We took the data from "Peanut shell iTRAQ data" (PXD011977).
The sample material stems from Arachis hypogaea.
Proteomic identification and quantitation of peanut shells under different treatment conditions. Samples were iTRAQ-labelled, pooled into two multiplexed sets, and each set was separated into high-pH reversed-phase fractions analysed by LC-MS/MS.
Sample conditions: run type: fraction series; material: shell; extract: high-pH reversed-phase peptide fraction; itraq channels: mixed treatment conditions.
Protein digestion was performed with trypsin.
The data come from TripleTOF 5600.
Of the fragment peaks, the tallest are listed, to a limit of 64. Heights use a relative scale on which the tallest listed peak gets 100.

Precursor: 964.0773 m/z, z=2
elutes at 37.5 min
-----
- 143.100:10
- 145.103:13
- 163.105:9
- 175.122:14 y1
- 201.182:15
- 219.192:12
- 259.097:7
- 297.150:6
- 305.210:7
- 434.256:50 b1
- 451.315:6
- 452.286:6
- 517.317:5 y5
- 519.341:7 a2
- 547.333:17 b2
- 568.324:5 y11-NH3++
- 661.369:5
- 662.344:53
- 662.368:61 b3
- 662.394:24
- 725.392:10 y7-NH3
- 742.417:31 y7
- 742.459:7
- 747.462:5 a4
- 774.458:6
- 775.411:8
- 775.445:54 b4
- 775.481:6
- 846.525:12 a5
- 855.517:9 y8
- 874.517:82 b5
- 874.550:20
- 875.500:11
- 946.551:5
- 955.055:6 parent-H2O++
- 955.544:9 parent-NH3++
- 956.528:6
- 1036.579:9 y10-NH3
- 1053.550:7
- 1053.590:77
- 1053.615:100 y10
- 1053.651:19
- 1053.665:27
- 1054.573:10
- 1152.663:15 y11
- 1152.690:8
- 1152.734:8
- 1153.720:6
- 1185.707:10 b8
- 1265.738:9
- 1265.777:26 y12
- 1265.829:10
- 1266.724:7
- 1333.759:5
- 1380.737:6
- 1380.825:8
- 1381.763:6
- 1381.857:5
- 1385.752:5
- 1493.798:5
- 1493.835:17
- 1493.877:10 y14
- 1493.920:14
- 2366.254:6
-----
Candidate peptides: {"[iTRAQ8plex]-ELDLVPTLPQASLAR": "99%"}
Modifications: an iTRAQ 8-plex tag on the N-terminus
Molecular formula: C79[13C]7H147N22[15N]O26
Protein's organism: Arachis hypogaea
Precursor neutral mass: 1926.140 Da
Stretches of unproven order: P6-T7, P9-Q10, A11-A14